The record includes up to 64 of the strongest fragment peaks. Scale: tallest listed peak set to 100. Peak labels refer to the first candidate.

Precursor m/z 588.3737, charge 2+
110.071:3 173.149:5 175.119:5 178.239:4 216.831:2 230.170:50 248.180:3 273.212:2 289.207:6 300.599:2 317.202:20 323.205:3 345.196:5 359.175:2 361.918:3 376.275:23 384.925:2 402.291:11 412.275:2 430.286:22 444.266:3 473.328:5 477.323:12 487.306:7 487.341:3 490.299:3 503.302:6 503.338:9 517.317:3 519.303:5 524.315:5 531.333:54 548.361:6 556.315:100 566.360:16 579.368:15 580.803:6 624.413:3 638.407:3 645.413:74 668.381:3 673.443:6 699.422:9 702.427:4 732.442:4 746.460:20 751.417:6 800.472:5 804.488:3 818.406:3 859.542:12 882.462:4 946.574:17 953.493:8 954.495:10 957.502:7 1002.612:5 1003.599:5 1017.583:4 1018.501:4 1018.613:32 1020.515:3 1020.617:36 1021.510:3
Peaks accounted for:
mz,ion
376.275,y1 +K(+229.16)
477.323,y2 +T
548.361,y3 +A
645.413,y4 +P
746.460,y5 +T
859.542,y6 +L
317.202,b1 +(+229.16)-S
430.286,b2 +L
531.333,b3 +T
699.422,b5 +PA
800.472,b6 +T
412.275,b2-H2O
289.207,a1
402.291,a2
503.338,a3
579.368,prec-H2O²⁺
230.170,tag ion
Hits:
1) (+229.16)-SLTPATK(+229.16)	0.99
Modified residues: a TMT 6/10/11-plex tag on the N-terminus and a TMT 6/10/11-plex tag on K7 | Chemical formula: C47[13C]8H96N10[15N]2O15 | Calculated mass: 1174.7327 Da | Precursor mass error: +0.1 ppm | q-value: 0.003 | Order taken from the database: none

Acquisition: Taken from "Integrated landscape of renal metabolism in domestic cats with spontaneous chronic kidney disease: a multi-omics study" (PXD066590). Sample from Felis catus. Recorded for this sample: material: kidney cortex. The protein sample was treated with trypsin for digestion. What were the spectra measured on? Orbitrap Fusion Lumos.